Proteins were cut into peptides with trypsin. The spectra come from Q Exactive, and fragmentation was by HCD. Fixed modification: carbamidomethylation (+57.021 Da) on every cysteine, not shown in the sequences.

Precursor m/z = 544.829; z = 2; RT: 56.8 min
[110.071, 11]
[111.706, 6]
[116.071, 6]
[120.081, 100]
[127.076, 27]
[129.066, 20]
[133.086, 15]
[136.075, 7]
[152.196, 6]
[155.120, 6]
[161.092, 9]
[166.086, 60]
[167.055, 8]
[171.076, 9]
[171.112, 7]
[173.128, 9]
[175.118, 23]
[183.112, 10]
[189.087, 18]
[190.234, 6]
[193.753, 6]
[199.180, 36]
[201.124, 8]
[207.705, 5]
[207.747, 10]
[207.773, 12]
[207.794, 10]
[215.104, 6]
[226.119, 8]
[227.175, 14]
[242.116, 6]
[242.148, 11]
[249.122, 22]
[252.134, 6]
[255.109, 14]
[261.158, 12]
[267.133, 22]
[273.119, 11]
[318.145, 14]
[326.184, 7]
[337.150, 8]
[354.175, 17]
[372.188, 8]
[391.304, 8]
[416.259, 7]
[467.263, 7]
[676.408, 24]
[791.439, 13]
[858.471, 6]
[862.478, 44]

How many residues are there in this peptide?
9 residues.

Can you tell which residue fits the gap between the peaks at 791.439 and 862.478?
The spacing comes out at 71.039. That corresponds to alanine (A), residue mass 71.037.

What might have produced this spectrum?
LLADFLLQR
Reliability: confident, 98%
Next best: -

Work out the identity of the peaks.
- F immonium, 120.081
- y1, 175.118
- a2, 199.180
- b2, 227.175
- y3, 416.259
- y5, 676.408
- y6, 791.439
- y7, 862.478

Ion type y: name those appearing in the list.
y1, y3, y5, y6 and y7.

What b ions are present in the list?
b2.

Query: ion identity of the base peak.
That's F immonium at m/z 120.081, in other words the immonium ion of phenylalanine.